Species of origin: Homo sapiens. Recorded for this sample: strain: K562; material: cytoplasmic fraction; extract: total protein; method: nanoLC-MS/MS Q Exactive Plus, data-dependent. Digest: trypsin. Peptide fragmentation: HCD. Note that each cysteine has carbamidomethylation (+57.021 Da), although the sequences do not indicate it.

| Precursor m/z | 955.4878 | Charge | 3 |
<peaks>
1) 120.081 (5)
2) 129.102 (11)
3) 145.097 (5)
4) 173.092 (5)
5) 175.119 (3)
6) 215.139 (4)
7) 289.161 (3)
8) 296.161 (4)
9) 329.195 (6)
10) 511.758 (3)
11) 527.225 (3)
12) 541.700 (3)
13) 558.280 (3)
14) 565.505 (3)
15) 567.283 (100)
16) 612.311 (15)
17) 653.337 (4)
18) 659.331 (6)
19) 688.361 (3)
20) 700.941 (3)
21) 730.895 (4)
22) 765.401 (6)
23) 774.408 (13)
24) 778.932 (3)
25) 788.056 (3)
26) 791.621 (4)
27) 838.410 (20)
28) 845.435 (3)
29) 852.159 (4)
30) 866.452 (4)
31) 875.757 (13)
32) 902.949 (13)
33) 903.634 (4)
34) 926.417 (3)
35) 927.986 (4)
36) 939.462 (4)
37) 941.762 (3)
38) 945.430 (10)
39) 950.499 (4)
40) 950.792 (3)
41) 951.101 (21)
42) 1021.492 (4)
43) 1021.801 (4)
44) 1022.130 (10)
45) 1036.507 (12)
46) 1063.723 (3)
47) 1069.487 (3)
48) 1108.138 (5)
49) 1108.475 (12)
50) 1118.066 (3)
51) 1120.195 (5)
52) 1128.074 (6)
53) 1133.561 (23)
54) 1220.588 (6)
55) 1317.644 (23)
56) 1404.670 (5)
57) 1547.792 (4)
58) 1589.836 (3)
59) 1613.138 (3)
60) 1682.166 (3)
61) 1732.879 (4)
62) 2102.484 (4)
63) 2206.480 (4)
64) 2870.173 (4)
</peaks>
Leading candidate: TALNKKTLEAEFNSPSPPTPEPGEGPR (90%)
Molecular formula: C125H198N34O43
Calculated mass: 2863.4352 Da
Precursor mass error: +2.2 ppm
Explained intensity: 57%
Source protein: Shootin-1 (SHTN1, A0MZ66)
Location: 519-545
Protein's organism: Homo sapiens
Order not shown by the fragments: T1-A2, L3-N13, P20-E21, P22-E24, G25-P26
Identified fragments: 120.081 (imm(F)); 145.097 (a2); 173.092 (b2); 175.119 (y1); 215.139 (TL internal); 296.161 (PPT internal); 329.195 (y3); 558.280 (y11-18^2); 567.283 (y11^2); 612.311 (y6); 659.331 (y13^2); 730.895 (b13^2); 765.401 (b14-18^2); 774.408 (b14^2); 838.410 (y8); 866.452 (b16^2); 939.462 (y9); 1036.507 (y10); 1118.066 (b21-18^2); 1133.561 (y11); 1220.588 (y12); 1317.644 (y13); 1404.670 (y14)